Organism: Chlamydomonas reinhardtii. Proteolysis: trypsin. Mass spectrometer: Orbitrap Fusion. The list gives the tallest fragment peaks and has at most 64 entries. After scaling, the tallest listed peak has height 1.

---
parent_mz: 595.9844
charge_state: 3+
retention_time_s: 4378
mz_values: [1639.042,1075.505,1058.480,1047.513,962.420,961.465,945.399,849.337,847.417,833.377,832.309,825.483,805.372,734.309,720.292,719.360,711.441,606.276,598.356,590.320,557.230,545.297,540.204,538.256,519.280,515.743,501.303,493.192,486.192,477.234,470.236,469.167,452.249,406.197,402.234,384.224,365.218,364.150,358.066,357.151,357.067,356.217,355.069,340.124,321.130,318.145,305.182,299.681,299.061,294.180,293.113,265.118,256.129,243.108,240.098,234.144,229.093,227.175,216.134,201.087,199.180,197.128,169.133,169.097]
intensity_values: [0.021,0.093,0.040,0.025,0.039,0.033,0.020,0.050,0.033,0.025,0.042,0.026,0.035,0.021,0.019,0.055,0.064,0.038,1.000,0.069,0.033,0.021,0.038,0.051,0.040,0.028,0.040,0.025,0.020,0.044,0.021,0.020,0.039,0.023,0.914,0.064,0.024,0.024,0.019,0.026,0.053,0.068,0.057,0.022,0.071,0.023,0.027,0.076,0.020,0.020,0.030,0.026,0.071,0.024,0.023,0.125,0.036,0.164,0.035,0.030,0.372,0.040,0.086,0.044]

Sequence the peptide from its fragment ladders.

The neutral mass of the precursor (m/z 595.9844, 3+) is 1784.931 Da.

For the y series, read from the C-terminus and start from water plus a proton (19.018):
y2 234.144: +215.126 = possibly K + S (order not shown)
y3 305.182: +71.038 = A
y4 402.234: +97.052 = P
y5 501.303: +99.069 = V
y6 598.356: +97.053 = P
y7 711.441: +113.085 = L/I
y8 825.483: +114.042 = N
Spacing between the final y ion and MH+: 960.46 = a gap (residues unknown)

b series, reading in from the N-terminus, initial value a proton (1.007):
b2 227.175: +226.168 = a gap consistent with L/I + L/I
b3 356.217: +129.042 = E
b4 519.280: +163.063 = Y
b5 590.320: +71.040 = A
b6 719.360: +129.040 = E
b7 847.417: +128.057 = Q
b8 961.465: +114.048 = N
b9 1075.505: +114.040 = N

These steps get as far as [226.168]EYAEQNNLPVPA[215.126], leaving the gaps open. Mass does not tell L from I, so L stands for either.

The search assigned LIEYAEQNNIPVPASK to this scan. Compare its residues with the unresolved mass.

The gap of 226.168 is LI, calculated 226.168.
The gap of 215.126 is SK, calculated 215.127.
Calculated mass 1784.931 Da; observed 1784.931 Da.

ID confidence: 99%
Matched peaks: internal PA 169.10, internal PV-CO 169.13, internal PV 197.13, a2 199.18, internal AE 201.09, y2-H2O 216.13, b2 227.18, internal NN 229.09, y2 234.14, internal QN 243.11, internal PAS 256.13, internal EY-CO 265.12, internal EY 293.11, internal PVP 294.18, y6^2 299.68, y3 305.18, b3 356.22, internal QNN 357.15, internal EYA 364.15, internal PVPA 365.22, y4-H2O 384.22, y4 402.23, internal IEY 406.20, internal PVPAS 452.25, internal QNNI 470.24, internal IEYA 477.23, internal EQNN 486.19, internal EYAE 493.19, y5 501.30, b4 519.28, b5 590.32, y6 598.36, y7 711.44, b6 719.36, y8 825.48, b7 847.42, b8 961.47, a9 1047.51, b9-NH3 1058.48, b9 1075.51